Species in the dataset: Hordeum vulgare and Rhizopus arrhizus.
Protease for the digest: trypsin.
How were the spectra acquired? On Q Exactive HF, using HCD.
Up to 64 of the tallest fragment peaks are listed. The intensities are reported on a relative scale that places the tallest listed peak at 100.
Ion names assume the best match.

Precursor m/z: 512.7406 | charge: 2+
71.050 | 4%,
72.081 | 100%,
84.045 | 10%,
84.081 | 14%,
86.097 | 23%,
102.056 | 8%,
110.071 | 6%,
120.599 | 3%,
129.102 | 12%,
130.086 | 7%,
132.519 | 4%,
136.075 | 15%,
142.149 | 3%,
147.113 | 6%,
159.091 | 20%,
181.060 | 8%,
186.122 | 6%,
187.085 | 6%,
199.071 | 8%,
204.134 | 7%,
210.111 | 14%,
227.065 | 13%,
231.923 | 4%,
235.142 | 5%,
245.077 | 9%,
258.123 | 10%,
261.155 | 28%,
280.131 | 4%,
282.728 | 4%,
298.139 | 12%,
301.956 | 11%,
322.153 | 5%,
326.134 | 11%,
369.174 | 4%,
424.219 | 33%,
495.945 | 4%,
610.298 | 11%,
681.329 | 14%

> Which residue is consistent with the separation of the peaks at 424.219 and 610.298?
The difference is 186.079, which corresponds to tryptophan (W), residue mass 186.079.

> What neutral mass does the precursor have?
Neutral mass: 1023.467 Da; formula: (m/z − 1.00728) × 2.

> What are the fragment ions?
147.113: y1+ +K, 204.134: y2+ +G, 261.155: y3+ +G, 424.219: y4+ +Y, 610.298: y5+ +W, 681.329: y6+ +A, 245.077: b2+ +ED, 129.102: y1-H2O+, 130.086: y1-NH3+, 186.122: y2-H2O+, 227.065: b2-H2O+, 326.134: b3-H2O+, 102.056: a1+, 258.123: int(AW), 72.081: Imm-V, 84.045: Imm-E-H2O, 84.081: Imm-K-NH3, 136.075: Imm-Y, 159.091: Imm-W

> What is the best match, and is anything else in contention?
EDVAWYGGK
How sure: 0.99

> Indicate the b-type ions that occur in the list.
b2.

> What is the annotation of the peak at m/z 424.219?
Peak m/z 424.219 -> y4+: the last 4 residues (YGGK), charge 1+.

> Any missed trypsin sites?
None present.

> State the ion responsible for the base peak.
The identity of the m/z 72.081 peak is Imm-V: the immonium ion of valine.